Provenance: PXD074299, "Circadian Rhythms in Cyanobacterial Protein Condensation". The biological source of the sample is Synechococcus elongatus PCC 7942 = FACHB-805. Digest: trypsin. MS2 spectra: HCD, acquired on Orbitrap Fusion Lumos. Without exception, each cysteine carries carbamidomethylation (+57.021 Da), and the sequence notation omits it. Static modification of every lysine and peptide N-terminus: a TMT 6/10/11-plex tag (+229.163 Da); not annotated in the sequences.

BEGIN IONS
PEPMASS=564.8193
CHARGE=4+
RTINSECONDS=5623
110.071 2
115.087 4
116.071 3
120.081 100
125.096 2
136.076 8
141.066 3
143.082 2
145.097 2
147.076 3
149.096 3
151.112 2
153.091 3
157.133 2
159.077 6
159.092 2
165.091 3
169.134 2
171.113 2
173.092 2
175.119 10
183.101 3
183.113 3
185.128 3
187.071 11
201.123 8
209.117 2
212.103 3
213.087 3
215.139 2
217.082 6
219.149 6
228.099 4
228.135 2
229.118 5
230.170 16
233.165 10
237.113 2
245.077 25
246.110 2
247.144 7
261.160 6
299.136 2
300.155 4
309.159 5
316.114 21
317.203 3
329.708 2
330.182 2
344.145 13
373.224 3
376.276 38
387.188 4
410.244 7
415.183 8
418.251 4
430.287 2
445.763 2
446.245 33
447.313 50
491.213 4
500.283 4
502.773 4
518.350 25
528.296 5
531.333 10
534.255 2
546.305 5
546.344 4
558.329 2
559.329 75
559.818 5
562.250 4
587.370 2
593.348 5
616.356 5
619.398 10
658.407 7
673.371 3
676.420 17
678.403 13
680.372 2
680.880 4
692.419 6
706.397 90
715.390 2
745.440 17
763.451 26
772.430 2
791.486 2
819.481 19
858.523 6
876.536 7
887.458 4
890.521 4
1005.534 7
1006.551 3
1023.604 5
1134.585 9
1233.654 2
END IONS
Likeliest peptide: SELFIADEVFLSGTAAK, near certain, 99%
Monoisotopic mass: 2255.2455 Da; Explained intensity: 82%; Neutral mass: 2255.248 Da
Labelled peaks:
y1: 376.28
y2: 447.31
y3: 518.35
y4: 619.40
y5: 676.42
y6: 763.45
y7: 876.54
y8: 1023.60
b1: 317.20
b2: 446.25
b3: 559.33
b4: 706.40
b5: 819.48
b6: 890.52
b8: 1134.59
b9: 1233.65
y2-17: 430.29
y5-18: 658.41
y5-18^2: 329.71
y6-18: 745.44
y6-18^2: 373.22
y7-18: 858.52
a2: 418.25
a3: 531.33
a4: 678.40
a5: 791.49
internal-AA-28: 115.09
internal-GT-18: 141.07
internal-AA: 143.08
internal-TA-28: 145.10
internal-IA-28: 157.13
internal-GT: 159.08
internal-TA: 173.09
internal-LS-18: 183.11
internal-IA: 185.13
internal-AD: 187.07
internal-LS: 201.12
internal-DE-28: 217.08
internal-VF-28: 219.15
internal-SGT-18: 228.10
internal-EV: 229.12
internal-LF-28: 233.17
internal-DE: 245.08
internal-SGT: 246.11
internal-VF: 247.14
internal-LF: 261.16
internal-IAD: 300.16
internal-ADE: 316.11
internal-DEV: 344.15
internal-ADEV: 415.18
internal-DEVF: 491.21
immonium F: 120.08
cleaved tag: 230.17